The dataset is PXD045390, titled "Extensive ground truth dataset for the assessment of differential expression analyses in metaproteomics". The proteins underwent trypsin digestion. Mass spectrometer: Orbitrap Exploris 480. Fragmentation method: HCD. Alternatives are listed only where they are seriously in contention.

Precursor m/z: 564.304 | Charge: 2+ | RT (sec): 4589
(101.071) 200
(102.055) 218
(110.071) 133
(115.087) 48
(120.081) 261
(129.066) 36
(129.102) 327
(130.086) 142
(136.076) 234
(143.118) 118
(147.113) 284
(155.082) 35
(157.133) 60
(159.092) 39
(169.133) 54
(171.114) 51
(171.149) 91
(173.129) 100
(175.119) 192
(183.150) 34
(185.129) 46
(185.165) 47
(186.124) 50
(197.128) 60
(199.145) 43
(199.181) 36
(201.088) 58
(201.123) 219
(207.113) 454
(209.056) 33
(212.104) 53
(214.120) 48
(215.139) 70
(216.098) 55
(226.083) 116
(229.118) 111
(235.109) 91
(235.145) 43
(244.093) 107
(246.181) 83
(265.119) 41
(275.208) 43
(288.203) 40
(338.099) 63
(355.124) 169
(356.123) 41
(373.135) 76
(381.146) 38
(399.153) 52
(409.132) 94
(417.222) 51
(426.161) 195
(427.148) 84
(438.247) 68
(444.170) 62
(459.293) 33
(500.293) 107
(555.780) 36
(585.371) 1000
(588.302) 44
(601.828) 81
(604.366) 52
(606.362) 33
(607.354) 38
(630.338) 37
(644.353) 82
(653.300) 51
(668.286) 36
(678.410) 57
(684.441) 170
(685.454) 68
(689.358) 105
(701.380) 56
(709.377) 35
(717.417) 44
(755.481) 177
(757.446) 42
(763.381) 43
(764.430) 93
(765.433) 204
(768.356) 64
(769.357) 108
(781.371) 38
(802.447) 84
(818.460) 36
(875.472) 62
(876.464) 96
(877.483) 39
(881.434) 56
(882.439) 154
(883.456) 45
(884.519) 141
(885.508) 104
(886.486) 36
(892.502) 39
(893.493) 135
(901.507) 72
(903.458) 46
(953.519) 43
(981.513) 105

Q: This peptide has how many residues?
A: Residues: 10.

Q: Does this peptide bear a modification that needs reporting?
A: Modifications to report: none.

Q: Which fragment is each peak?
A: a_1 = 102.06; y_1 = 175.12; a_2 = 216.10; b_2-H2O = 226.08; b_2 = 244.09; y_2 = 288.20; b_3-H2O = 355.12; b_3 = 373.14; b_4-H2O = 426.16; b_4-NH3 = 427.15; b_4 = 444.17; y_5 = 585.37; y_6 = 684.44; y_7 = 755.48; y_8 = 884.52

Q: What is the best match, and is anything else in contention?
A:
1. ENEAVPSLLR (0.99)

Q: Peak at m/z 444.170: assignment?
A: That's b_4 at m/z 444.170, in other words the first 4 residues (ENEA), charge 1+.

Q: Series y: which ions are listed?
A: y1, y2, y5, y6, y7 and y8.

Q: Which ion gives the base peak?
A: m/z 585.371 is assigned as y_5, that is, the last 5 residues (PSLLR), charge 1+.

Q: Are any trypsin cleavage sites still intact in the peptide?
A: No missed sites.